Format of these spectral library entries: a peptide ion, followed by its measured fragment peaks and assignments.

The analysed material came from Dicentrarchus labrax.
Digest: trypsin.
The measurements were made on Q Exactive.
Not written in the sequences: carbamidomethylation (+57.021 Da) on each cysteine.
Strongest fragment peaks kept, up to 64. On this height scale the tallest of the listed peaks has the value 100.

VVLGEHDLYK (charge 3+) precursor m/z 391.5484
83.709=2.3
84.045=5.4 imm. E-H2O
84.081=36.5 imm. K-NH3
86.097=100.0 imm. L/I
102.055=7.4 imm. E
108.660=2.3
110.072=16.2 imm. H
120.081=16.6
129.066=3.0
129.102=34.6 y1-H2O
130.086=28.2 y1-NH3
136.076=25.7 imm. Y
143.118=6.4 int. LG-CO
144.563=3.2
147.113=35.9 y1
149.023=66.3
167.034=11.5
171.113=6.4 int. LG
171.149=85.4 a2
175.119=3.9
183.113=3.6
185.165=25.2 int. VL-CO
196.768=3.9
199.144=16.2 b2
201.123=3.7
213.160=5.7 int. VL
223.107=2.7
249.097=2.7
253.093=13.3 int. HD
260.196=3.6
272.171=6.3
300.155=2.7 int. LGE
304.815=2.3
310.176=9.9 y2
324.130=4.4 int. GEH
338.176=9.8 y5 2+
348.166=5.7
350.991=2.3
364.125=2.9
366.177=5.2 int. HDL
393.691=6.1 y6-H2O 2+
409.219=3.3
423.258=6.0 y3
431.208=16.5 y7 2+
439.157=19.1 int. GEHD
487.750=16.0 y8 2+
524.245=5.6
534.232=4.0
538.286=6.8 y4
552.241=34.0
580.641=2.5
607.533=2.6
637.332=4.2
657.335=3.3 y5-H2O
665.324=7.7
675.345=13.8 y5
687.308=3.1
715.303=10.8
769.316=3.2
804.386=3.1 y6
828.387=3.7
861.408=24.8 y7
957.713=2.9
974.487=4.2 y8
Certainty: 99%

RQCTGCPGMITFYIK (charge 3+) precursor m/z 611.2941
127.087=10.8 int. PG-CO
129.103=44.2 y1-H2O
130.065=23.5
130.087=23.4 y1-NH3
133.043=60.6 imm. C(cam)
136.076=97.9 imm. Y
147.113=51.4 y1
155.082=38.6 int. PG
170.060=10.0
173.129=9.2
187.145=9.3 int. IT-CO
192.090=56.7
201.124=16.4
215.139=17.4 int. IT
219.117=14.2
220.085=16.2
237.123=28.6
244.166=19.8
249.124=16.3 int. TF
249.160=10.5
256.141=9.5
260.198=25.1 y2
264.621=13.4 b4-H2O 2+
283.145=11.5 int. FY-CO
285.168=9.2 b2
286.122=34.7 int. PGM
310.651=13.6
311.140=11.9 int. FY
331.198=14.1
371.211=15.5
399.207=11.7 int. PGMI
412.187=24.4 int. TFY
423.261=25.9 y3
445.199=13.8 b3
482.244=13.1
497.277=10.2
525.272=11.8 int. ITFY
535.794=10.6
546.245=32.8 b4
557.294=29.4
559.242=9.9
570.330=25.2 y4
575.273=19.8 a5
603.267=85.1 b5
620.294=20.1
629.312=9.5
644.325=11.4
646.311=14.1
647.319=15.0 int. PGMITF
671.376=54.1 y5
672.289=36.9
718.279=10.0
735.303=71.1 a6
763.298=100.0 b6
784.461=37.9 y6
796.367=20.7
810.387=10.8
915.502=22.9 y7
917.374=35.6 b8
972.523=48.9 y8
1021.421=9.4
1048.415=13.3 b9
1069.578=54.5 y9
1110.529=10.2
Certainty: 99%